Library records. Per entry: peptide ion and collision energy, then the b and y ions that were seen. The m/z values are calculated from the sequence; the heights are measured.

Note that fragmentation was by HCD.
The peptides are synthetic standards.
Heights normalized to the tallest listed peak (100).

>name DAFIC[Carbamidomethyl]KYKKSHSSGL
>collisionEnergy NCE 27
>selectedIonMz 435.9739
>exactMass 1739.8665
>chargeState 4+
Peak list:
132.102; 24% = y(1) / 187.071; 25% = b(2) /
189.123; 6% = y(2) / 334.140; 9% = b(3) /
432.224; 5% = y(11) 3+ / 460.236; 3% = b(11) 3+ /
469.919; 19% = y(12) 3+ / 503.769; 3% = y(9) 2+ /
518.257; 5% = b(13) 3+ / 518.941; 96% = y(13) 3+ /
537.265; 100% = b(14) 3+ / 542.620; 12% = y(14) 3+ /
567.817; 4% = y(10) 2+ / 647.832; 30% = y(11) 2+ /
689.850; 3% = b(11) 2+ / 704.374; 13% = y(12) 2+ /
715.373; 2% = y(7)
END

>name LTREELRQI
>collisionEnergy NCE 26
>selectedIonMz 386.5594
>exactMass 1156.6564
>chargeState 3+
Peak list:
132.102; 2% = y(1) / 186.124; 1% = b(3) 2+ /
215.139; 1% = b(2) / 250.645; 1% = b(4) 2+ /
260.160; 1% = y(2) / 315.166; 1% = b(5) 2+ /
416.262; 4% = y(3) / 449.759; 4% = b(7) 2+ /
472.270; 10% = y(7) 2+ / 500.283; 4% = b(4) /
513.788; 14% = b(8) 2+ / 522.793; 100% = y(8) 2+ /
529.346; 4% = y(4) / 629.325; 3% = b(5) /
658.388; 1% = y(5) / 787.431; 1% = y(6)
END

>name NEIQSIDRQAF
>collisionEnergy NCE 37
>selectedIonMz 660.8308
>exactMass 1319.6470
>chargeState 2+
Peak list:
166.086; 30% = y(1) / 237.123; 3% = y(2) /
244.093; 100% = b(2) / 357.177; 29% = b(3) /
521.283; 39% = y(4) / 578.291; 5% = b(10) 2+ /
636.310; 26% = y(5) / 749.394; 20% = y(6) /
800.378; 2% = b(7) / 836.426; 82% = y(7) /
956.480; 5% = b(8) / 964.485; 63% = y(8) /
1077.569; 35% = y(9) / 1084.538; 3% = b(9)
END